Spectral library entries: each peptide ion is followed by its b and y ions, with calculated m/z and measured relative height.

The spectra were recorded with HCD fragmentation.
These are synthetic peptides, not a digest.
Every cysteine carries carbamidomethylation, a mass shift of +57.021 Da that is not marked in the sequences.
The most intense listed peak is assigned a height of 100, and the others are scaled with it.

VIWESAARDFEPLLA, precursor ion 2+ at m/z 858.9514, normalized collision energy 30
203.139=33.6 y2, 213.160=18.0 b2, 316.223=3.3 y3
399.239=8.5 b3, 413.276=46.3 y4, 514.762=2.8 b9²⁺
528.282=7.5 b4, 542.318=1.3 y5, 588.296=3.3 b10²⁺
615.314=3.3 b5, 652.817=15.3 b11²⁺, 686.351=2.7 b6
701.344=15.0 b12²⁺, 757.388=1.4 b7, 757.886=1.3 b13²⁺
814.428=1.1 b14²⁺, 913.489=6.8 b8, 960.515=4.9 y8
1028.516=9.0 b9, 1031.552=6.7 y9, 1102.589=5.8 y10
1175.584=10.9 b10, 1189.621=14.1 y11, 1304.627=100.0 b11
1318.664=7.7 y12, 1504.743=8.9 y13, 1514.764=22.4 b13

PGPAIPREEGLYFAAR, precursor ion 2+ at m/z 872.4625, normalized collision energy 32
155.081=14.2 b2, 175.119=76.1 y1, 246.156=4.4 y2
252.134=12.7 b3, 317.193=5.1 y3, 323.171=100.0 b4
436.255=45.2 b5, 464.262=6.2 y4, 502.762=2.7 b10²⁺
533.308=3.0 b6, 559.304=10.4 b11²⁺, 627.325=8.5 y5
640.835=19.3 b12²⁺, 654.838=37.1 y11²⁺, 689.409=4.9 b7
711.380=8.0 y12²⁺, 714.370=11.8 b13²⁺, 740.409=2.2 y6
749.888=9.2 b14²⁺, 785.407=2.7 b15²⁺, 795.425=22.5 y14²⁺
797.430=33.8 y7, 818.452=9.2 b8, 823.936=20.4 y15²⁺
926.473=18.1 y8, 947.495=20.5 b9, 1004.516=5.6 b10
1055.516=12.6 y9, 1117.600=13.1 b11, 1211.617=2.2 y10
1280.663=17.0 b12, 1308.670=12.7 y11, 1427.732=7.7 b13
1498.769=11.7 b14, 1569.806=20.3 b15

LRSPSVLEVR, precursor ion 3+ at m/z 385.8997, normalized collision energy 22
175.119=5.4 y1, 202.119=0.5 y3²⁺, 227.642=1.5 b4²⁺
258.661=31.5 y4²⁺, 270.192=1.5 b2, 271.158=7.6 b5²⁺
274.187=32.8 y2, 308.195=3.6 y5²⁺, 320.692=5.8 b6²⁺
357.224=2.8 b3, 377.235=4.5 b7²⁺, 400.237=0.7 y7²⁺
403.230=78.9 y3, 441.756=0.5 b8²⁺, 443.753=0.3 y8²⁺
516.314=100.0 y4, 541.309=64.2 b5, 615.382=12.3 y5
640.378=64.6 b6, 702.414=1.9 y6, 753.462=2.6 b7
882.504=0.3 b8

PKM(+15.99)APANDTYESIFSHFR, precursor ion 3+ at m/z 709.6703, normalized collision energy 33
175.119=46.4 y1, 226.155=30.2 b2, 322.187=14.0 y2
347.177=17.1 y5²⁺, 421.197=14.4 b8²⁺, 444.228=15.4 b4
459.246=19.5 y3, 471.721=14.2 b9²⁺, 546.278=52.1 y4
553.253=7.9 b10²⁺, 617.774=6.0 b11²⁺, 693.347=100.0 y5
726.360=9.0 b7, 806.431=29.2 y6, 841.387=14.6 b8
842.392=27.5 y14²⁺, 877.910=10.9 y15²⁺, 893.463=90.6 y7
942.435=15.9 b9, 1022.505=68.5 y8, 1185.569=28.6 y9
1286.616=12.5 y10